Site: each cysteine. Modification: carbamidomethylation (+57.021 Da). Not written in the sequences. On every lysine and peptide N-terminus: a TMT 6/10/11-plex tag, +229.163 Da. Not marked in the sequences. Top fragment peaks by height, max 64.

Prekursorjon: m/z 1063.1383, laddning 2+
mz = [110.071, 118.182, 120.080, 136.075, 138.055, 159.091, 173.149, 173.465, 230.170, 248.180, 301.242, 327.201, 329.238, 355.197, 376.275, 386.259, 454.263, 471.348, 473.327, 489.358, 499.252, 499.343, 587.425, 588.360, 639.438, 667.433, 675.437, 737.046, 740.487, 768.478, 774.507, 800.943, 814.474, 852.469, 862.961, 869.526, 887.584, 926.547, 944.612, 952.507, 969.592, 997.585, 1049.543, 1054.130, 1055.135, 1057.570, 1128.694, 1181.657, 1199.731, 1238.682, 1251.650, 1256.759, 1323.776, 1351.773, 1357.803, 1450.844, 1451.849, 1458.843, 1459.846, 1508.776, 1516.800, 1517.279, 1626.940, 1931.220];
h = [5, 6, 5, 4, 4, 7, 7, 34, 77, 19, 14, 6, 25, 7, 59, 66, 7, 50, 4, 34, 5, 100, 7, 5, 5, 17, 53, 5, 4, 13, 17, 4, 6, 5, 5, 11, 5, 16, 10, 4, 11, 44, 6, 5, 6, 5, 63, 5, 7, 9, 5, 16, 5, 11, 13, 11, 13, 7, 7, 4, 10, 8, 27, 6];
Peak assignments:
| m/z | ion |
|---|---|
| 376.275 | y1 |
| 489.358 | y2 |
| 675.437 | y3 |
| 774.507 | y4 |
| 887.584 | y5 |
| 944.612 | y6 |
| 1128.694 | y8 |
| 1199.731 | y9 |
| 1256.759 | y10 |
| 1357.803 | y11 |
| 1458.843 | y12 |
| 1626.940 | y14 |
| 329.238 | b1 |
| 386.259 | b2 |
| 499.343 | b3 |
| 667.433 | b5 |
| 768.478 | b6 |
| 869.526 | b7 |
| 926.547 | b8 |
| 997.585 | b9 |
| 1238.682 | b12 |
| 1351.773 | b13 |
| 1450.844 | b14 |
| 301.242 | a1 |
| 471.348 | a3 |
| 639.438 | a5 |
| 740.487 | a6 |
| 969.592 | a9 |
| 1323.776 | a13 |
| 1054.130 | prec-H2O 2+ |
| 355.197 | PSGL internal |
| 454.263 | PSGLV internal |
| 499.252 | PATTGA internal |
| 159.091 | imm. W |
| 230.170 | whole tag |
| 1451.849 | b14 M+1 |
| 1459.846 | y12 M+1 |
Leading candidate: VGLPATTGAPSGLVWLK
ID confidence: 99%
Other contenders: none found
Modifications: only the fixed ones
Molecular formula: C94[13C]8H167N21[15N]2O25
Theoretical neutral mass: 2124.2713 Da
Precursor mass error: -4.3 ppm
Intensity explained: 81%
Bond coverage: 14 of 16
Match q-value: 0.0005
From protein: Asl1-like glycosyl hydrolase catalytic domain-containing protein (CTHT_0064700, G0SG17)
Protein positions: 151-167
Organism: Chaetomium thermophilum

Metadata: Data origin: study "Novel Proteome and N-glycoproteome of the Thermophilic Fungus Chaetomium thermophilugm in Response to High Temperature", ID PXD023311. The sample was obtained from Thermochaetoides thermophila. Sample conditions: strain: CGMCC 3.17990; material: mycelium; medium: CCM medium; time: 3 days growth; temperature: 30, 50 and 55 °C mixed in one TMT set; fraction: 16. Digestion was done with trypsin. Note that the data were acquired on Q Exactive Plus with HCD fragmentation.